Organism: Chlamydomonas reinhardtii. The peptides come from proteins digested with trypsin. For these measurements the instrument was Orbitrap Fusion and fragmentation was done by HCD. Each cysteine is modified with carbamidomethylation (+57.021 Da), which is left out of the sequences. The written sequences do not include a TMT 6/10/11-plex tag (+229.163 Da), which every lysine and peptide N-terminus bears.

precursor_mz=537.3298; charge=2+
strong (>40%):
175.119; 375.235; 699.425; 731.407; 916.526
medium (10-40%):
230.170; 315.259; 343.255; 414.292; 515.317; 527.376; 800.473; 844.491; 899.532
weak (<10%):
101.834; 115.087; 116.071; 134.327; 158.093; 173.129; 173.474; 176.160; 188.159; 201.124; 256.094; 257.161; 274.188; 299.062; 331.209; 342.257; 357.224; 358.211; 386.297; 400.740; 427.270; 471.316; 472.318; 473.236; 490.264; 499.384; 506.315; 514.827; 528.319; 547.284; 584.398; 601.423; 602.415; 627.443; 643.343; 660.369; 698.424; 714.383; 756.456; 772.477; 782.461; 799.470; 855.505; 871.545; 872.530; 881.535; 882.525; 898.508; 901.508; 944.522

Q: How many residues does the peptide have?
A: 8 residues in total.

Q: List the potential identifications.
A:
  IAIGDTVR: 99%

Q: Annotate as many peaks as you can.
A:
699.425	b5
375.235	y3
731.407	y7
175.119	y1
800.473	b6
230.170	cleaved tag
343.255	b1
414.292	b2
527.376	b3
315.259	a1
660.369	y6
782.461	b6-H2O
584.398	b4
547.284	y5
158.093	y1-NH3
257.161	y2-NH3
274.188	y2
881.535	b7-H2O
772.477	a6
173.129	internal-TV-CO
358.211	y3-NH3
499.384	a3
201.124	internal-TV
473.236	y4-NH3
386.297	a2
714.383	y7-NH3
357.224	y3-H2O
643.343	y6-NH3
490.264	y4